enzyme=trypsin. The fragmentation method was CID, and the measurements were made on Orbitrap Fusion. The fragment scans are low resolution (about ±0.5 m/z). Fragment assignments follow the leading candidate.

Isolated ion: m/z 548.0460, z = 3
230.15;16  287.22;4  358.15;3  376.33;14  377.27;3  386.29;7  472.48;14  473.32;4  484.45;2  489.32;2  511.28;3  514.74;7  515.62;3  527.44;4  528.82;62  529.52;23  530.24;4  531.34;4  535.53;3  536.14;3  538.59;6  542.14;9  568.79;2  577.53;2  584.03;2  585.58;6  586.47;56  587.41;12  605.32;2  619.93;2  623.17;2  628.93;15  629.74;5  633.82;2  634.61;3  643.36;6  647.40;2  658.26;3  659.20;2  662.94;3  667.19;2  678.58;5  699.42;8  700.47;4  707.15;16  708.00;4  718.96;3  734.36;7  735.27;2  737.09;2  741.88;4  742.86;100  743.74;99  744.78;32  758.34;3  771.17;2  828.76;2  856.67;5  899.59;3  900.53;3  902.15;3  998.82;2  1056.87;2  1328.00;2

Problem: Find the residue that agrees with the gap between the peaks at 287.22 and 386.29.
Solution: The gap equals 99.07 and corresponds to valine (V), which has a residue mass of 99.07.

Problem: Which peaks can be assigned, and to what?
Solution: 376.33: y1 | 586.47: y3 | 472.48: y4^2 | 585.58: y6^2 | 628.93: y7^2 | 678.58: y8^2 | 287.22: b1 | 386.29: b2 | 699.42: b5 | 619.93: y7-H2O^2 | 528.82: y5^2 or b6^2 | 542.14: precursor-H2O^3 | 377.27: y1 iso1 | 587.41: y3 iso1 | 700.47: b5 iso1

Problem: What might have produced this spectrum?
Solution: [TMT6plex]-GVSLLK[TMT6plex]PLK[TMT6plex] - 99%

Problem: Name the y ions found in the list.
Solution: y1, y3, y4, y6, y7 and y8.

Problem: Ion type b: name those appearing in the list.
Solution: b1, b2 and b5.

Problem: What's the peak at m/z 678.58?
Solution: It is y8^2 at m/z 678.58: the last 8 residues (VSLLKPLK), charge 2+.

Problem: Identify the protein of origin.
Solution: Ceramide glucosyltransferase (UGCG, Q16739), residues 52 to 60.